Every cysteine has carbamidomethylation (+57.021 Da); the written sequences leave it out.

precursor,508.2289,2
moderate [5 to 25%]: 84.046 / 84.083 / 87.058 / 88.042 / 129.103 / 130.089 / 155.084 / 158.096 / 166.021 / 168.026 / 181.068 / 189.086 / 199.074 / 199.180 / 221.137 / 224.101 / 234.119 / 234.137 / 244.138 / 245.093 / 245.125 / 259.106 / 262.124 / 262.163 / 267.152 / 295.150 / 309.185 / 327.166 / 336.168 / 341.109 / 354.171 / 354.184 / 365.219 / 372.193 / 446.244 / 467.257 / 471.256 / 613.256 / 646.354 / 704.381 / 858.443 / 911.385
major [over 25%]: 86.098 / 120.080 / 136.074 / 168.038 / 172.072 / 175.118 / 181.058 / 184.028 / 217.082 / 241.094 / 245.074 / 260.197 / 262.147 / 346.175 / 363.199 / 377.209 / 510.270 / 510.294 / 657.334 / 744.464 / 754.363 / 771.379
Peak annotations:
y1+ +R 175.118
y2+ +S 262.147
y3+ +T 363.199
y4+ +F 510.270
y5+ +F 657.334
y6+ +N 771.379
b2+ +DE 245.074
y2-H2O+ 244.138
y2-NH3+ 245.125
y3-NH3+ 346.175
y6-NH3+ 754.363
b3-H2O+ 341.109
a2+ 217.082
immonium E-H2O 84.046
immonium F 120.080
Match: DENFFTSR, confident
PTMs: none | Elemental formula: C44H62N12O16 | Calculated mass: 1014.4407 Da | Precursor mass error: +2.5 ppm | Protein: Putative ABC transporter substrate-binding lipoprotein YhfQ (yhfQ, C0SP94) | Protein's organism: Bacillus subtilis | Precursor neutral mass: 1014.443 Da | Order taken from the database: D1-E2

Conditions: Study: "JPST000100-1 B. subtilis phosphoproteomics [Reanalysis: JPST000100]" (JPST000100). The sample was prepared from Bacillus subtilis. Digestion was done with trypsin. Instrument: TripleTOF 5600.